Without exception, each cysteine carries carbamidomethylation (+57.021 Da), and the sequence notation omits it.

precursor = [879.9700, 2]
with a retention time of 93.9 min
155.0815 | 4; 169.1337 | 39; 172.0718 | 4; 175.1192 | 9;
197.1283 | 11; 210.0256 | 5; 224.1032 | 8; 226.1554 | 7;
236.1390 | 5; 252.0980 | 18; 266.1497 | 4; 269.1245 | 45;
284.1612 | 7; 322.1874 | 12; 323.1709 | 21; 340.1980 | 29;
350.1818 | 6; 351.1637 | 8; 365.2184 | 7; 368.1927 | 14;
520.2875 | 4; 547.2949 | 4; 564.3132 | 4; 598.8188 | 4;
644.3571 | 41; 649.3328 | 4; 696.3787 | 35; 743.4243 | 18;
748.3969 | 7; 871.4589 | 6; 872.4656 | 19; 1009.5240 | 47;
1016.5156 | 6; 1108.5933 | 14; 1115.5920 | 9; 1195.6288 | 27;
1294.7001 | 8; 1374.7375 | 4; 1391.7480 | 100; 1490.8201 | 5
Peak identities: y1 +R 175.1192 | y5 644.3571 | y6 +V 743.4243 | y7 +E 872.4656 | y8 +H 1009.5240 | y9 +V 1108.5933 | y10 +S 1195.6288 | y11 +V 1294.7001 | y12 +P 1391.7480 | y12++ 696.3787 | y13 +V 1490.8201 | b2 +NG 172.0718 | b3 +P 269.1245 | b4 +V 368.1927 | b6 +PV 564.3132 | b10 1016.5156 | b11 +V 1115.5920 | b3-NH3 252.0980 | b4-H2O 350.1818 | b4-NH3 351.1637 | a4 340.1980 | precursor-NH3++ 871.4589 | int(GP) 155.0815 | int(PV-CO) 169.1337 | int(PV) 197.1283 | int(PVS-H2O) 266.1497 | int(PVS) 284.1612 | int(PVSVH) 520.2875 | int(PVSVHE) 649.3328
Call: NGPVPVSVHEVPLMQR
Confidence: confident
Alternatives: none
Molecular formula: C77H127N23O22S
Calculated mass: 1757.9247 Da
Error: +0.4 ppm
Intensity explained: 87%
Cleavages seen: 11 of 15
Taxon: Leishmania tarentolae
Precursor neutral mass: 1757.925 Da

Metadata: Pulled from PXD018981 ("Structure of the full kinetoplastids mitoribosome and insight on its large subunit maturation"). Organisms in this study: Leishmania tarentolae and Trypanosoma cruzi cruzi. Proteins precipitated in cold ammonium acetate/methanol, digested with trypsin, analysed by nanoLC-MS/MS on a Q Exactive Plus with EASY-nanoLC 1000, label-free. Proteins were proteolysed with trypsin.